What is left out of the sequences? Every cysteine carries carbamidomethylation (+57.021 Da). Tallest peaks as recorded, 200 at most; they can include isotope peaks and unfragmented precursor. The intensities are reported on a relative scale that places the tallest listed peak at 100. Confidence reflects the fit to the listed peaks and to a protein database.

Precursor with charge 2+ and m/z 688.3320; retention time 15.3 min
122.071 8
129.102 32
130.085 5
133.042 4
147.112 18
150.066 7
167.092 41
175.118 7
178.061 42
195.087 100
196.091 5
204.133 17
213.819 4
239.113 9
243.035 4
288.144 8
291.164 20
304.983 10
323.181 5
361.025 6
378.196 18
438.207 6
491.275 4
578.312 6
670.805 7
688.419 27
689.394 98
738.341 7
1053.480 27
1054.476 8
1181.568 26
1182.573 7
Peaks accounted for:
  129.102 y1-H2O
  130.085 y1-NH3
  133.042 immonium C(cam)
  147.112 y1
  167.092 a2
  195.087 b2
  196.091 b2+i
  204.133 y2
  291.164 y3
  323.181 b3
  378.196 y4
  438.207 b4
  491.275 y5
  578.312 y6
  738.341 y7
  1053.480 y10
  1054.476 y10+i
  1181.568 y11
  1182.573 y11+i
Putative peptide: GHKDTVCSLSSGK - 0.99
PTMs: only the fixed ones
Theoretical neutral mass: 1374.6562 Da
Precursor mass error: -4.9 ppm
Bonds covered: 10 of 12
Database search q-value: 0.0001

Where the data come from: The biological material was derived from Mus musculus. Conditions of this sample: material: male germ cells; fraction: fraction 2. Digested with trypsin. These are HCD spectra acquired on Q Exactive HF.